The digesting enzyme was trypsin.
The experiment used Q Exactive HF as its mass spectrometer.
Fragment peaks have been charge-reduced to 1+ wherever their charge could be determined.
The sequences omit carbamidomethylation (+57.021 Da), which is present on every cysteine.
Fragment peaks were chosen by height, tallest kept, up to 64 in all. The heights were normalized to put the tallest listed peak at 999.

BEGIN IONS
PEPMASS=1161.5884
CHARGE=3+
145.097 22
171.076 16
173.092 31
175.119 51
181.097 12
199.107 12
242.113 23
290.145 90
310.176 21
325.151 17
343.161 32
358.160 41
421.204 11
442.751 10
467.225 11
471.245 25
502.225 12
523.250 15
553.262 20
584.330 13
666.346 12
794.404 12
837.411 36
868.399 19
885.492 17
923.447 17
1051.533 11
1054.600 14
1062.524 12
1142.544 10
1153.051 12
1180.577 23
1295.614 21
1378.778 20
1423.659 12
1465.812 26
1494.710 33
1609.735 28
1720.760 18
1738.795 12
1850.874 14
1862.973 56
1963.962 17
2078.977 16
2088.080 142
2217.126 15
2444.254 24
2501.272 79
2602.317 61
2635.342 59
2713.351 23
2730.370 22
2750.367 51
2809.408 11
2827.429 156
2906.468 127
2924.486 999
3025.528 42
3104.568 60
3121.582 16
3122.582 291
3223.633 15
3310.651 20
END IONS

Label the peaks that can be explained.
175.119: y1, 290.145: y2, 502.225: y4, 442.751: y7++, 1054.600: y9, 1378.778: y12, 1465.812: y13, 1862.973: y17, 2088.080: y19, 2217.126: y20, 2444.254: y23, 2501.272: y24, 2602.317: y25, 2730.370: y26, 2827.429: y27, 2924.486: y28, 3025.528: y29, 3122.582: y30, 3223.633: y31, 3310.651: y32, 173.092: b2, 2713.351: y26-NH3, 2809.408: y27-H2O, 2906.468: y28-H2O, 3104.568: y30-H2O, 242.113: b3-H2O, 343.161: b4-H2O, 145.097: a2, 181.097: internal-TP-H2O, 199.107: internal-TP

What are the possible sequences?
TASTPTPPQTGGGLEPQPNGESPQVAVIIRPDDR, probability 99%

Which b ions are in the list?
b2.